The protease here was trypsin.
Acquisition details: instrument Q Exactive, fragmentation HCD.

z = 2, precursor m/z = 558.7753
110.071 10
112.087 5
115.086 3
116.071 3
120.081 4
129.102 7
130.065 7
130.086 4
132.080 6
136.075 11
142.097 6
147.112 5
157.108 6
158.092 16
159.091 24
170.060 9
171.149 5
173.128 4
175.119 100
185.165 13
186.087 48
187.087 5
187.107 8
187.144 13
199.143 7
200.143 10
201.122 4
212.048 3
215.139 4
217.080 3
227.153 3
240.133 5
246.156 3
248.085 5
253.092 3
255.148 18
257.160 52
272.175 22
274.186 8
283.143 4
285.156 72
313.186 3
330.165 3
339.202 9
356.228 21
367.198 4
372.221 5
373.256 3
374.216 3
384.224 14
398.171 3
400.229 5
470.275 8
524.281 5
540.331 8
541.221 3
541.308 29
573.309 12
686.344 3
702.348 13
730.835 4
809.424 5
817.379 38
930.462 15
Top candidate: WLDEAQQAR
Match probability: 0.99
Modified residues: none
Calculated monoisotopic mass: 1115.5360 Da
Matched intensity: 33%
Backbone bonds with an ion: 7 of 8
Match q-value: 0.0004
Specificity: one end was not made by the enzyme
Stretches of unproven order: A5-Q6
Peaks accounted for: [(112.09, "Imm-R-NH3"), (157.11, "y1-H2O"), (158.09, "y1-NH3"), (159.09, "Imm-W"), (175.12, "y1"), (246.16, "y2"), (272.18, "a2"), (374.22, "y3"), (573.31, "y5"), (702.35, "y6"), (817.38, "y7"), (930.46, "y8")]